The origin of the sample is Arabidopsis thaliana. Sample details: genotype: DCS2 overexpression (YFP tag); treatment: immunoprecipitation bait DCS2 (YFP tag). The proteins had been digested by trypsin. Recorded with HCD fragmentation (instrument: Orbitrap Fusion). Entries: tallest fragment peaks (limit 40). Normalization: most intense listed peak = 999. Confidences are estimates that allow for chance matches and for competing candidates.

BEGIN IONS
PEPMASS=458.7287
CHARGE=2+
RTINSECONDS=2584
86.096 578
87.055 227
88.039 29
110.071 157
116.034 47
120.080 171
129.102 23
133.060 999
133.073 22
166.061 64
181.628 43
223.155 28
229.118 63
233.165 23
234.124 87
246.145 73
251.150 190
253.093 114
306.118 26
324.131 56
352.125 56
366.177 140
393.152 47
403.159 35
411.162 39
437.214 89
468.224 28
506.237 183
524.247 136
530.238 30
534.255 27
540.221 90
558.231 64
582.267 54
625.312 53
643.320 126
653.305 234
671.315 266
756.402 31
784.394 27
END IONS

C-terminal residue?
It is asparagine (N).

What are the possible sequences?
  IHDASFLN (prob. 0.99)

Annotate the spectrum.
86.10 immonium L/I
87.06 immonium N
88.04 immonium D
110.07 immonium H
116.03 y(1)-NH3
120.08 immonium F
133.06 y(1)
223.16 a(2)
229.12 y(2)-NH3
246.15 y(2)
251.15 b(2)
253.09 internal-HD
324.13 internal-HDA
366.18 b(3)
411.16 internal-HDAS
437.21 b(4)
506.24 b(5)-H2O
524.25 b(5)
534.26 y(5)-NH3
643.32 a(6)
653.31 b(6)-H2O
671.32 b(6)
756.40 a(7)
784.39 b(7)

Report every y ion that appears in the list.
y1 and y2.

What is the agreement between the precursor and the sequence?
theoretical_mz=458.7298; error=-2.4 ppm.

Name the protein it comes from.
Protease Do-like 2, chloroplastic (DEGP2, O82261), residues 109 to 116 (other genes whose proteins hold it: 1).